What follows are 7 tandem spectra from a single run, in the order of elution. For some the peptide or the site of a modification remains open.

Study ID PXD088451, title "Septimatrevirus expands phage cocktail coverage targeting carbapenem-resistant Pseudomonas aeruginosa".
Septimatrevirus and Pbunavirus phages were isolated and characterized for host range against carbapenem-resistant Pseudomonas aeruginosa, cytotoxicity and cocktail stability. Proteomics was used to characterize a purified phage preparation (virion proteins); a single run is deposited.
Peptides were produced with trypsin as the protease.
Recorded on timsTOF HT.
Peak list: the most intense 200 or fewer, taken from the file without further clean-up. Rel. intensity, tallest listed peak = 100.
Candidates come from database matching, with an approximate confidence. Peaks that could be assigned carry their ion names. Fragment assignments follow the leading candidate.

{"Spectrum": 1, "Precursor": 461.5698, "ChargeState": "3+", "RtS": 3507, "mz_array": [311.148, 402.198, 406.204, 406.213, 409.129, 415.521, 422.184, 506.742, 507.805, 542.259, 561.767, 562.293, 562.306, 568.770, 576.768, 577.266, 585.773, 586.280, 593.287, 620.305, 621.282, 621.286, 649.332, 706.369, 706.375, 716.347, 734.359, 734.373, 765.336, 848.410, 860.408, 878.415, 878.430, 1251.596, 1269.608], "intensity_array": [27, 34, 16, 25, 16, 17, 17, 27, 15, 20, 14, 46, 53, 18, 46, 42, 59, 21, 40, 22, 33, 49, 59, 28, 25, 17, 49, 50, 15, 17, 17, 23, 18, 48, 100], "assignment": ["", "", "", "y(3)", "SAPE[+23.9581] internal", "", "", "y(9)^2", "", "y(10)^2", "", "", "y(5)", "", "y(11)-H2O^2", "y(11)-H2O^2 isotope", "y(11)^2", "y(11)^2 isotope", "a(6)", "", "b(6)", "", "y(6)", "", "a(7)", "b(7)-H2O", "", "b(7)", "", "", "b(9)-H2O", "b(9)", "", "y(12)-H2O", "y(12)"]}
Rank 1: IVSAPELSGVQMK with an aluminium ion in place of three protons (+23.958 Da) (unlocalised), 90%

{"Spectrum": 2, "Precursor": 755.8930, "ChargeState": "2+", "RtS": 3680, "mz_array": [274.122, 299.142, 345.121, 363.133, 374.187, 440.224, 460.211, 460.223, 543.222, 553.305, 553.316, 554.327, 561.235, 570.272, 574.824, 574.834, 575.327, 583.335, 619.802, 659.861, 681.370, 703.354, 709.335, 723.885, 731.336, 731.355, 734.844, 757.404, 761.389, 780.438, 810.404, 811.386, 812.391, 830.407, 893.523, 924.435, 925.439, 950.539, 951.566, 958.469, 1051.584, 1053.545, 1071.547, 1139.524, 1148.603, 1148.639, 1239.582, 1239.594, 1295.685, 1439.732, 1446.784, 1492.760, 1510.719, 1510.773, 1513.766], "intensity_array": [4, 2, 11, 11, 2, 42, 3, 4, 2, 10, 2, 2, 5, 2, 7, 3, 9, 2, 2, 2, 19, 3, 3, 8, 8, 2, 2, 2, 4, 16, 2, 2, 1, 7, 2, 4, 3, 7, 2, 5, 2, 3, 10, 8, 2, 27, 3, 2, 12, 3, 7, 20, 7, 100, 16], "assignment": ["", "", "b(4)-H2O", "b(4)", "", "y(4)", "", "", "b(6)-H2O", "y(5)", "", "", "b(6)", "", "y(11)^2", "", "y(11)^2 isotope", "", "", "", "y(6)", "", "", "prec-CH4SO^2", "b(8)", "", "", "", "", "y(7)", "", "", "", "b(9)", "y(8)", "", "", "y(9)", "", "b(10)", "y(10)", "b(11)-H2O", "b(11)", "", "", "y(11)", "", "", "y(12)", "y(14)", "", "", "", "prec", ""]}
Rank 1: AGSM[+15.9949]PTGLVQIPN[-17.0265]AR, 70%

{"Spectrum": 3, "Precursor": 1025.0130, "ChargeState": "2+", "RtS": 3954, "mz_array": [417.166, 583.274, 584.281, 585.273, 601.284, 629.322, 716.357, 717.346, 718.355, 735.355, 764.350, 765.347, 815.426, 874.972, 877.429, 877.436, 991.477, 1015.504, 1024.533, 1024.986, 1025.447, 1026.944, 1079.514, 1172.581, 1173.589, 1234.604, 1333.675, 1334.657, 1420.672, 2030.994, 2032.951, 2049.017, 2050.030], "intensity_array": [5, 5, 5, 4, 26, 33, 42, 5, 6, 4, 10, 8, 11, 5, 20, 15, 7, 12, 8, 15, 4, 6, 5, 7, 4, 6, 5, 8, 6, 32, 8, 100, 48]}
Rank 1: no peptide assigned

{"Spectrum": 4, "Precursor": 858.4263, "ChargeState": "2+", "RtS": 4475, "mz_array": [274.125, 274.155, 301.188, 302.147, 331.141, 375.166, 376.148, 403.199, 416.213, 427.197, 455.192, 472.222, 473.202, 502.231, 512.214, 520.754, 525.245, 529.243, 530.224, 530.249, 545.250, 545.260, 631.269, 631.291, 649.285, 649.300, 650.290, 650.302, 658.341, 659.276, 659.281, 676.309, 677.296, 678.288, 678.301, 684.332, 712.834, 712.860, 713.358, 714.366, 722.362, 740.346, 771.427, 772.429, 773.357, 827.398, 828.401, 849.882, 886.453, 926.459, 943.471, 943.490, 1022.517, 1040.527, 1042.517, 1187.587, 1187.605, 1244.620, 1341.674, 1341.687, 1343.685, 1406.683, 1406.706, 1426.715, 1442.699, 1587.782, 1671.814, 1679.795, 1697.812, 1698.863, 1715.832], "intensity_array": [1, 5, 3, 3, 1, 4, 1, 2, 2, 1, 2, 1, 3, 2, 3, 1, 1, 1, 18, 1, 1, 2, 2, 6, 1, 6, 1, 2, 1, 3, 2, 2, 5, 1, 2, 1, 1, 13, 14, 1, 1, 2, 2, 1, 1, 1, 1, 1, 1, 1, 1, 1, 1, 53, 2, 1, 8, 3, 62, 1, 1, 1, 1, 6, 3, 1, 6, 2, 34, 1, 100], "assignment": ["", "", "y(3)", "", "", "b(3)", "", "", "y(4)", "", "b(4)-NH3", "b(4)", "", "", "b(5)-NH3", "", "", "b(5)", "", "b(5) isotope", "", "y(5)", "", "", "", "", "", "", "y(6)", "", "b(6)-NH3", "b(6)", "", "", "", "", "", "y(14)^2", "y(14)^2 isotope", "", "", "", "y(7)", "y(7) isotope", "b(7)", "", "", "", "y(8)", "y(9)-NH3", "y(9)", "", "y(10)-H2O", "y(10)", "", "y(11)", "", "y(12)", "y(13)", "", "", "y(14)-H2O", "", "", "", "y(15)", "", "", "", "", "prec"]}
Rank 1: QYT[-18.0106]PGFPGDLIEDGPK, 90%
Theoretical neutral mass: 1714.8203 Da

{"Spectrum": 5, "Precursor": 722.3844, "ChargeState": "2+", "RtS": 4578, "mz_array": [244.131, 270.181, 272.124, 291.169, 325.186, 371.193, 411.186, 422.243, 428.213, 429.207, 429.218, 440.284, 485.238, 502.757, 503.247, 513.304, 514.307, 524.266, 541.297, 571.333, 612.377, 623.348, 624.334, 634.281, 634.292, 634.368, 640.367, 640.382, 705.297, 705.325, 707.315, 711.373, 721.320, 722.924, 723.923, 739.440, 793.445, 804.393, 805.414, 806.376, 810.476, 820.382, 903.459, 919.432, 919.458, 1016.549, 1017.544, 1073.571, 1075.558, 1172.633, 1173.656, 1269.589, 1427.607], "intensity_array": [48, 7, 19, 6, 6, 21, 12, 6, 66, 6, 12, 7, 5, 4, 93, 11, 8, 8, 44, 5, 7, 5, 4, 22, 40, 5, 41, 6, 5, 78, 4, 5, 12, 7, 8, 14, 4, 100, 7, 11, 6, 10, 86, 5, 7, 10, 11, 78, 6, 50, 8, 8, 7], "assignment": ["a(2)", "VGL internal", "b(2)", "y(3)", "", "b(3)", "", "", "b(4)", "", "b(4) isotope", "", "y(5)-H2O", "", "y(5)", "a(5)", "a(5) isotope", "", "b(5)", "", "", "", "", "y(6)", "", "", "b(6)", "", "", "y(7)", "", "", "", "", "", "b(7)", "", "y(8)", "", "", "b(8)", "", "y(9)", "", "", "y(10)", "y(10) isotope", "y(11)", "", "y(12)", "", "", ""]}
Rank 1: [+57.0215]-DVVGLVVAMPDGSK, 60%; alternatively D[+57.0215]VVGLVVAMPDGSK, 10%

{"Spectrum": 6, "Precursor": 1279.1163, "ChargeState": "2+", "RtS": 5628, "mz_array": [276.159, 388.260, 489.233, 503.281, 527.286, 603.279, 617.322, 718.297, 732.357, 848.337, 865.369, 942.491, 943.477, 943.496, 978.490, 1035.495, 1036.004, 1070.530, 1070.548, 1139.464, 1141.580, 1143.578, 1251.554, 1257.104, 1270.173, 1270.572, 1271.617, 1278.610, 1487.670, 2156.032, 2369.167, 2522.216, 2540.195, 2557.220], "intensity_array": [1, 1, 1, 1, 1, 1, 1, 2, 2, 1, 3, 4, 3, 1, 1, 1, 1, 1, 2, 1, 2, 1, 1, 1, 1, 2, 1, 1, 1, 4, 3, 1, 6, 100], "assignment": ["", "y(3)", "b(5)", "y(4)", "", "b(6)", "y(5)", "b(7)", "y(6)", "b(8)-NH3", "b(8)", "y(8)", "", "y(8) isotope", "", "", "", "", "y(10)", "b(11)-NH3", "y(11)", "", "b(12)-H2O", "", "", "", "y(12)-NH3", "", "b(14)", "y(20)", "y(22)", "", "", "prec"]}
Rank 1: STNVSNN[+0.9840]FGSFLFAGAPLDNDQIK, 65%; alternatively STNVSN[+0.9840]NFGSFLFAGAPLDNDQIK, 20%

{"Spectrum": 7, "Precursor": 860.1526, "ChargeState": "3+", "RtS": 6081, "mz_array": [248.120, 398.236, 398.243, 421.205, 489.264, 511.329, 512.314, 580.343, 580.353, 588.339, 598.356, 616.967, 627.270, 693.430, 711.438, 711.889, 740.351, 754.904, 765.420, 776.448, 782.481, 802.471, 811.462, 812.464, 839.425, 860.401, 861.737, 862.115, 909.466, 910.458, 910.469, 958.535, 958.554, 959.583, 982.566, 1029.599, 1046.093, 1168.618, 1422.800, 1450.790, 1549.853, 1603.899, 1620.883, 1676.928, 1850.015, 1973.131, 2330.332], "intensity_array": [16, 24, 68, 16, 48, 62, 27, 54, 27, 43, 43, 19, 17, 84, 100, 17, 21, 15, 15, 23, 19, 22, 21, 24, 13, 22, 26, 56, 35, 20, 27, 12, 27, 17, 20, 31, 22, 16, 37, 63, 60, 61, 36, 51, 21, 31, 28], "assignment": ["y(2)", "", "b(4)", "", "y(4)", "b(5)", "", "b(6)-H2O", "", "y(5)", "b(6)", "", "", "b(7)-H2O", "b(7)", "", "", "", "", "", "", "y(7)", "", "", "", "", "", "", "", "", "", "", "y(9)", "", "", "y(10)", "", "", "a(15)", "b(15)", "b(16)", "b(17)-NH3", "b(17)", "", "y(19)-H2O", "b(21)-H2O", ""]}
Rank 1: IVNAISLPAQSAGN[+0.9840]LVAGVTIVQLTQ, 75%; alternatively IVNAISLPAQ[+0.9840]SAGNLVAGVTIVQLTQ, 10%